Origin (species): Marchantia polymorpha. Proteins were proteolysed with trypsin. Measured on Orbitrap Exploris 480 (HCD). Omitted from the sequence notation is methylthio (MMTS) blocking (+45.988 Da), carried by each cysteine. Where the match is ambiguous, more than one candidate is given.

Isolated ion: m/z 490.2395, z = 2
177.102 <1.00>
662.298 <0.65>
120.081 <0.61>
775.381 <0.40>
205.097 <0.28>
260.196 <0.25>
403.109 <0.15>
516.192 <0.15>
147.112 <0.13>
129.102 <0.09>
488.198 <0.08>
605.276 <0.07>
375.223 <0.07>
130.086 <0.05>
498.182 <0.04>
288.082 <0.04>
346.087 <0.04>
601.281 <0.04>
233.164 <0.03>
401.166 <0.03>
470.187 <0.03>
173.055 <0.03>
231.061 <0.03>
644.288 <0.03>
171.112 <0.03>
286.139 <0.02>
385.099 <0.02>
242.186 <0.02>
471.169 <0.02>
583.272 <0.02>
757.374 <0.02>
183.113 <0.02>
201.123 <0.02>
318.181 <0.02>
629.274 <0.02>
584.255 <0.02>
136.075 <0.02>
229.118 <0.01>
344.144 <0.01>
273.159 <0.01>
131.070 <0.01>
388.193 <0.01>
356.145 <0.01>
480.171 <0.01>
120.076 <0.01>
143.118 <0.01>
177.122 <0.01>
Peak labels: 147.112 -> y1; 260.196 -> y2; 375.223 -> y3; 605.276 -> y5; 662.298 -> y6; 775.381 -> y7; 388.193 -> y7++; 205.097 -> b2; 318.181 -> b3; 129.102 -> y1-H2O; 130.086 -> y1-NH3; 242.186 -> y2-H2O; 644.288 -> y6-H2O; 757.374 -> y7-H2O; 177.102 -> a2; 143.118 -> int. LG-CO; 171.112 -> int. LG; 173.055 -> int. GD; 201.123 -> int. DL-CO; 229.118 -> int. DL; 231.061 -> int. DD; 286.139 -> int. LGD; 288.082 -> int. GDD; 344.144 -> int. DDL; 346.087 -> int. DDD; 401.166 -> int. LGDD; 403.109 -> int. GDDD; 120.081 -> immonium F
Best candidate: GFLGDDDLK
Chance of being right: 99%
Other contenders: n/a
Mods: none | Molecular formula: C43H66N10O16 | Calculated mass: 978.4658 Da | Precursor mass error: -1.4 ppm | Explained intensity: 88% | Backbone bonds with an ion: 6 of 8 | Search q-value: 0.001 | Protein match: COP1-interacting protein 7 (AXG93_3544s1010, A0A176VPS5) | Observed mass: 978.464 Da | Order not fixed by the main ion series: G1-F2